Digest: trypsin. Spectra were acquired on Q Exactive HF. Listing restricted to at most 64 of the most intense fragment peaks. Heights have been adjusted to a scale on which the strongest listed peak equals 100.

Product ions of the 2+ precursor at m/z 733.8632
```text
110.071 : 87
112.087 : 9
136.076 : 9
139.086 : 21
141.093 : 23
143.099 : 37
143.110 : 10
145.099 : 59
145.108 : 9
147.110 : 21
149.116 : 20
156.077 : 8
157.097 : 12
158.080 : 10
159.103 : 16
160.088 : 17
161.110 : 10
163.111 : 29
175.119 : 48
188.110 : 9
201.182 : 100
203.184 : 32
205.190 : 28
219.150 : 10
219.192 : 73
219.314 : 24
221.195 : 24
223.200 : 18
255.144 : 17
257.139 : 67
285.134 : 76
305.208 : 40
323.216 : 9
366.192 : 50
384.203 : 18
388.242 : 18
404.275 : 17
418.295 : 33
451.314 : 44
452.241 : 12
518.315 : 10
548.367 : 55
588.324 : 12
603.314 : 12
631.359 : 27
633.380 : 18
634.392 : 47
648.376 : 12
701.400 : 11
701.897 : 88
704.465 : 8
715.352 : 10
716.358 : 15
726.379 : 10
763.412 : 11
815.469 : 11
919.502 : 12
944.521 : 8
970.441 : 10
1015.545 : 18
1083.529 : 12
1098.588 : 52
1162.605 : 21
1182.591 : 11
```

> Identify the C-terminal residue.
It is lysine (K).

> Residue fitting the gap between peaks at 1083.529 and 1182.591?
gap=99.062; residue=valine (V); residue mass=99.068

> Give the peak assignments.
451.314 y1 +K(itraq8), 726.379 y3 +C(cam)D, 970.441 y5 +DE, 1083.529 y6 +L, 1182.591 y7 +V, 285.134 b2 +HF, 384.203 b3 +V, 366.192 b3-H2O, 257.139 a2, 110.071 H immonium

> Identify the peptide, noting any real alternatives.
#1 HFVLDEC(cam)DK(itraq8) (confidence 99%)

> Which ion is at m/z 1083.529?
m/z 1083.529 represents y6, namely the last 6 residues (LDECDK), charge 1+.